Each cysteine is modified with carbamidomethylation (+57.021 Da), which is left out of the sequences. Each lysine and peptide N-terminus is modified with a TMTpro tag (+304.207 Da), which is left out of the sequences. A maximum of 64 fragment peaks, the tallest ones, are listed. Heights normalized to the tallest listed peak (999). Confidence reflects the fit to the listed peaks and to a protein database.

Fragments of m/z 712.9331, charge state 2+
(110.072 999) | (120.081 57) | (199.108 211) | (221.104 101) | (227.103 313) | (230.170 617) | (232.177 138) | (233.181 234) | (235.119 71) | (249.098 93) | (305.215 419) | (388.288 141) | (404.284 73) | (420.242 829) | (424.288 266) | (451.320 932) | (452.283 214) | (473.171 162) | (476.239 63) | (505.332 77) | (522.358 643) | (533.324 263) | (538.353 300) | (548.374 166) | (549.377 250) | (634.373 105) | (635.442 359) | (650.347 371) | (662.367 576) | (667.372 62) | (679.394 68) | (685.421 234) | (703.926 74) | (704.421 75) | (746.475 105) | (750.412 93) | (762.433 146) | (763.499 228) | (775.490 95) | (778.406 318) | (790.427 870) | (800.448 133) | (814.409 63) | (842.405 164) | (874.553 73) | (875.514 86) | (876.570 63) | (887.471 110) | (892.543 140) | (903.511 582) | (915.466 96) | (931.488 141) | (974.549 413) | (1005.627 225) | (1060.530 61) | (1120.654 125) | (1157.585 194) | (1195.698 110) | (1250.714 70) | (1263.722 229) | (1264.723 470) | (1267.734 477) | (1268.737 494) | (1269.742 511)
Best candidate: DLEQLAK
Chance of being right: 0.90
Close rivals: DIEQIAK (0.10)
PTMs: only the fixed ones; Formula: C51[13C]14H111N11[15N]4O19; Precursor error: -1.1 ppm; Intensity explained: 43%; Bond coverage: 6 of 6; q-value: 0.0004; Neutral mass: 1423.852 Da; Order not shown by the fragments: none
Fragment assignments under the best match: [(451.320, "y1"), (790.427, "b4"), (420.242, "b1"), (522.358, "y2"), (903.511, "b5"), (662.367, "b3"), (305.215, "cleaved tag"), (974.549, "b6"), (635.442, "y3"), (533.324, "b2"), (763.499, "y4"), (1005.627, "y6"), (762.433, "a4"), (892.543, "y5"), (634.373, "a3"), (746.475, "y4-NH3"), (875.514, "y5-NH3"), (505.332, "a2"), (704.421, "precursor-NH3²⁺"), (703.926, "precursor-H2O²⁺")]

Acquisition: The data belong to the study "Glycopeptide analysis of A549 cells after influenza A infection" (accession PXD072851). Sample details: organism: Homo sapiens; influenza A virus; strain: A549; material: cells; fraction: F13. The peptides come from proteins digested with trypsin. Fragmentation: HCD.